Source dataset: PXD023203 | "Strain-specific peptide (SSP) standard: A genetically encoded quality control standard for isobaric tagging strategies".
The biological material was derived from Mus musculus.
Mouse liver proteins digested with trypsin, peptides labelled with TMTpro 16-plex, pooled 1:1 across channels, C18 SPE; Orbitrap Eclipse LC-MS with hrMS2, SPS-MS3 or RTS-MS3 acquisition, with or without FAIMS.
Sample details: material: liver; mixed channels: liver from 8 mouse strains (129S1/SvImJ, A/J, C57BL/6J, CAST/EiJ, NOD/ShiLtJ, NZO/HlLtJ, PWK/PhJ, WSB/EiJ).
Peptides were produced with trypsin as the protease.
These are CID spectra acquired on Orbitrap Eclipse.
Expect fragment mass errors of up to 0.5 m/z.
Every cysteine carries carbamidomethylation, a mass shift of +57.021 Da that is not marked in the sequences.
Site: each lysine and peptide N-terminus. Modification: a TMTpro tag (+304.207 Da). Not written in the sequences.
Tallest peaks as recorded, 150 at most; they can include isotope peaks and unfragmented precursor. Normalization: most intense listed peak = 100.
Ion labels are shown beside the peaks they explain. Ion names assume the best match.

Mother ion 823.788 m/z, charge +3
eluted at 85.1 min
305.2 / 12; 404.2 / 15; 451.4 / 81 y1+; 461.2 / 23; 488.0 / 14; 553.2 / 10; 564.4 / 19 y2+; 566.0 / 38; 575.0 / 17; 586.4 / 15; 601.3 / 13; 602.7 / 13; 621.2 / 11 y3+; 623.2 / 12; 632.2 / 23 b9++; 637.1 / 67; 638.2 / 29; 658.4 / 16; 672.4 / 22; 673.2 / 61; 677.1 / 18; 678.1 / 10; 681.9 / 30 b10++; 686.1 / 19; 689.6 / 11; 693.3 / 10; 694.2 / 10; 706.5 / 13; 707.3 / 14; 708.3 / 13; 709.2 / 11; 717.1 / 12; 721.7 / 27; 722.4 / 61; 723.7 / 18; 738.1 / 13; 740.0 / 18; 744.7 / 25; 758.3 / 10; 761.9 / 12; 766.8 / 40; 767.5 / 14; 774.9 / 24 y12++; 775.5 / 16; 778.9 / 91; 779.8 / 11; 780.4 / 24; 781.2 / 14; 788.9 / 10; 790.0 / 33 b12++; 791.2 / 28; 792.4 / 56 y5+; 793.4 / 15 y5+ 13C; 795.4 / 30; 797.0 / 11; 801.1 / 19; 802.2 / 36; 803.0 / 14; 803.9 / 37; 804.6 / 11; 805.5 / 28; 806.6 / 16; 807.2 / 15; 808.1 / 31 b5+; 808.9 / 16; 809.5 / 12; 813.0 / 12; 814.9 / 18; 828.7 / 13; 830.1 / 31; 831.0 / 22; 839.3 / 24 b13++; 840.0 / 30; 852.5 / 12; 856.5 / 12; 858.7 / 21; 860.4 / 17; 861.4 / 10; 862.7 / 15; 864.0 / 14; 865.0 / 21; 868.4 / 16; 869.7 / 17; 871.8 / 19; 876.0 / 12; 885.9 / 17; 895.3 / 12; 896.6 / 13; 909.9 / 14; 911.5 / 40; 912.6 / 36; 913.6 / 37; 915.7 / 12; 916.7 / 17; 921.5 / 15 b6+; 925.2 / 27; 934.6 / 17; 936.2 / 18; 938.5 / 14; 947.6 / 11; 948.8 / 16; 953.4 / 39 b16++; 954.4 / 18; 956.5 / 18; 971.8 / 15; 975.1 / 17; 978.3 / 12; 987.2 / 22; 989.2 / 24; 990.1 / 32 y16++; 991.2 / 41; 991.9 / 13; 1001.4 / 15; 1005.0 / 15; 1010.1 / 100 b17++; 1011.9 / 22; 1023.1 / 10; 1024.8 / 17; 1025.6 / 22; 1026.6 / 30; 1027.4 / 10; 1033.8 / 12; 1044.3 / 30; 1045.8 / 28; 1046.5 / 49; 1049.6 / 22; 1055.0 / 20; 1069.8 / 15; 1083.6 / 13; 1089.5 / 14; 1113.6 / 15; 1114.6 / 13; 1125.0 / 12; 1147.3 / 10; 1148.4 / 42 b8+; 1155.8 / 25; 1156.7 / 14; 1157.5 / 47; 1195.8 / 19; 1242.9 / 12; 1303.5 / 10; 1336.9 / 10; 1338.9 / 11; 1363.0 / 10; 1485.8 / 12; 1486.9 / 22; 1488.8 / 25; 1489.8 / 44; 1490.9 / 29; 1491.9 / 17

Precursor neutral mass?
It is 2468.342 Da, since (m/z − 1.00728) × 3 gives that value.

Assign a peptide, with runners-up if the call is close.
EGSVMLQVDVDTVNGGLK (prob. 99%)